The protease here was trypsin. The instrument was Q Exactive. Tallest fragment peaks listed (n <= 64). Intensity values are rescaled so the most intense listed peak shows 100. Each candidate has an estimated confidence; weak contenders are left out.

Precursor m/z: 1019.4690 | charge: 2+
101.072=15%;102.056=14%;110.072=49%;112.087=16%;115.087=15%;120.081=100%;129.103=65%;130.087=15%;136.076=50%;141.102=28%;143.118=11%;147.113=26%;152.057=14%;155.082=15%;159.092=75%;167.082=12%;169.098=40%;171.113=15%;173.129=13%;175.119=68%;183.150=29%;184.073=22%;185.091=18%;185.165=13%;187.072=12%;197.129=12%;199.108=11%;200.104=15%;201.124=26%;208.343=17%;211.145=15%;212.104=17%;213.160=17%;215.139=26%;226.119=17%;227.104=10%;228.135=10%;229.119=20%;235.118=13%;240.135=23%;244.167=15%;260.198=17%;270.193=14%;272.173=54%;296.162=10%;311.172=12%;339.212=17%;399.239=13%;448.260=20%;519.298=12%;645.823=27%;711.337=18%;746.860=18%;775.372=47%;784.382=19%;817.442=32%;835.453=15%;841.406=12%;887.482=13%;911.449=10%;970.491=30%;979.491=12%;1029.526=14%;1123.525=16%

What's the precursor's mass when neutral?
Mass (neutral) 2036.923 Da, computed as (m/z − 1.00728) × 2.

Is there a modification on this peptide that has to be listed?
Yes, it has phosphorylation on S3.

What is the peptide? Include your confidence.
RLS[Phospho]QVNHPDFNMAGMLK
Assignment confidence: secure

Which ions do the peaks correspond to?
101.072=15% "immonium Q";102.056=14% "unknown";110.072=49% "immonium H";112.087=16% "immonium R-NH3";115.087=15% "unknown";120.081=100% "immonium F";129.103=65% "y1-H2O";130.087=15% "y1-NH3";136.076=50% "unknown";141.102=28% "unknown";143.118=11% "unknown";147.113=26% "y1";152.057=14% "unknown";155.082=15% "unknown";159.092=75% "unknown";167.082=12% "unknown";169.098=40% "unknown";171.113=15% "unknown";173.129=13% "unknown";175.119=68% "unknown";183.150=29% "unknown";184.073=22% "unknown";185.091=18% "unknown";185.165=13% "unknown";187.072=12% "unknown";197.129=12% "unknown";199.108=11% "unknown";200.104=15% "unknown";201.124=26% "unknown";208.343=17% "unknown";211.145=15% "unknown";212.104=17% "unknown";213.160=17% "unknown";215.139=26% "unknown";226.119=17% "unknown";227.104=10% "unknown";228.135=10% "unknown";229.119=20% "unknown";235.118=13% "unknown";240.135=23% "unknown";244.167=15% "unknown";260.198=17% "y2";270.193=14% "b2";272.173=54% "unknown";296.162=10% "unknown";311.172=12% "unknown";339.212=17% "b3-H3PO4";399.239=13% "unknown";448.260=20% "y4";519.298=12% "y5";645.823=27% "b11-H3PO4++";711.337=18% "b12-H3PO4++";746.860=18% "b13-H3PO4++";775.372=47% "b14-H3PO4++";784.382=19% "unknown";817.442=32% "b7-H3PO4";835.453=15% "unknown";841.406=12% "unknown";887.482=13% "unknown";911.449=10% "y8";970.491=30% "p-H3PO4++";979.491=12% "unknown";1029.526=14% "b9-H3PO4";1123.525=16% "y10"

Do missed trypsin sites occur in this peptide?
missed=1; after R1.

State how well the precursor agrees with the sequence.
The calculated value is m/z 1019.4736, and the resulting error is -4.5 ppm.

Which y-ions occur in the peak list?
y1, y2, y4, y5, y8 and y10.

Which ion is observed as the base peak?
m/z 120.081 represents immonium F, namely the immonium ion of phenylalanine.